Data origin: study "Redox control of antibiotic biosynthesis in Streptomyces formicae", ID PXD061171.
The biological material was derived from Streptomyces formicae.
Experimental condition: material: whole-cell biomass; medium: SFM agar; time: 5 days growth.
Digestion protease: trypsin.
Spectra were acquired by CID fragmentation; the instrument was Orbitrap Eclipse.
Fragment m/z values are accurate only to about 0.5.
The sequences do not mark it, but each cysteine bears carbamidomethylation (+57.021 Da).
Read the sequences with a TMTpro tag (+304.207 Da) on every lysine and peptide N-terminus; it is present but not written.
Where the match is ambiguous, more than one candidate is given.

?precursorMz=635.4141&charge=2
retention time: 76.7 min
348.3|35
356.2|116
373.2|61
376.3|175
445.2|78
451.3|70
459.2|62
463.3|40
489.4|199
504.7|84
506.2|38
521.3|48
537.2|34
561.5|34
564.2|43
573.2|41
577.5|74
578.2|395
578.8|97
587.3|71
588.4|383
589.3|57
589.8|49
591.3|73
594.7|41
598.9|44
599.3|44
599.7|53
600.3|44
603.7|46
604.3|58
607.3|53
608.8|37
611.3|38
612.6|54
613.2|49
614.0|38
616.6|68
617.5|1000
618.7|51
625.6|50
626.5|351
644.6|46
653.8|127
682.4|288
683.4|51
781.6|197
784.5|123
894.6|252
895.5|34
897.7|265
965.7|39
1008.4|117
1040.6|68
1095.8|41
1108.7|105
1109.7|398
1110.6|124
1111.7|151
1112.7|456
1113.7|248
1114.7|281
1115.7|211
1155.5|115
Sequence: AIVPVLPTR - 99%
Modifications: only the fixed ones; Elemental formula: C53[13C]7H105N13[15N]2O14; Calculated monoisotopic mass: 1268.8141 Da; Error: -0.4 ppm; Intensity explained: 32%; Bond coverage: 6 of 8; Protein: Polyribonucleotide nucleotidyltransferase (pnp, A0ABY3WHJ1); Location: 434-442; Neutral mass: 1268.814 Da; Order taken from the database: P4-V5, P7-T8
Identified fragments: y(3)+ at 373.2, y(6)+ at 682.4, y(7)+ at 781.6, y(8)+ at 894.6, b(1)+ at 376.3, b(2)+ at 489.4, b(3)+ at 588.4, b(5)+ at 784.5, b(6)+ at 897.7, b(8)+ at 1095.8, y(3)-NH3+ at 356.2, a(1)+ at 348.3, p-H2O++ at 626.5, b(3)+ isotope at 589.3, y(6)+ isotope at 683.4, y(8)+ isotope at 895.5